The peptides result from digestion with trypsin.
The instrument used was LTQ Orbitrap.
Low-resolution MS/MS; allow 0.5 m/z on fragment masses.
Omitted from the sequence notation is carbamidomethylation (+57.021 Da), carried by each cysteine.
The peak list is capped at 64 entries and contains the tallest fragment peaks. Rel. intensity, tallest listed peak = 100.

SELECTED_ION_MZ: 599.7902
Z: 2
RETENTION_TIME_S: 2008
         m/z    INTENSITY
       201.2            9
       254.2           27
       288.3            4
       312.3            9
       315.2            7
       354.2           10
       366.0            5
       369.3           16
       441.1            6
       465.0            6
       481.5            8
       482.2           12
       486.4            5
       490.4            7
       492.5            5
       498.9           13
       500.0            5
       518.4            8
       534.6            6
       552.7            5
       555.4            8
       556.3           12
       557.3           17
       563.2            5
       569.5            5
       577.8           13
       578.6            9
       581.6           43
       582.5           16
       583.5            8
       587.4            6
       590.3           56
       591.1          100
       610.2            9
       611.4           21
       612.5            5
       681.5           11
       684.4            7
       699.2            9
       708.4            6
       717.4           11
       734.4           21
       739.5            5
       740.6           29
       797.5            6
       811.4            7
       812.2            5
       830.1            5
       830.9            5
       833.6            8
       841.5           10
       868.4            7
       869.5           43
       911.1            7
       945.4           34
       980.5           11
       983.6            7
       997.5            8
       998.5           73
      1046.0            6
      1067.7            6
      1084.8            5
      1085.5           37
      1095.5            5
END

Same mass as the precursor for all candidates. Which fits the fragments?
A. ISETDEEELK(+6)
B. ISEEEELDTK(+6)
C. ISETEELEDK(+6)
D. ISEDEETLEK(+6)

ISEEEELDTK(+6), listed as B. Totals of matched b and y ions: 6 for A, 14 for B, 6 for C and 6 for D.

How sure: firm, 99%
Marked peaks:
mz,ion
201.2,b2
254.2,y2
312.3,b3-18
369.3,y3
482.2,y4
591.1,p-18(2+)
611.4,y5
612.5,y5 13C
699.2,b6-18
717.4,b6
740.6,y6
869.5,y7
945.4,b8
980.5,y8-18
998.5,y8
1085.5,y9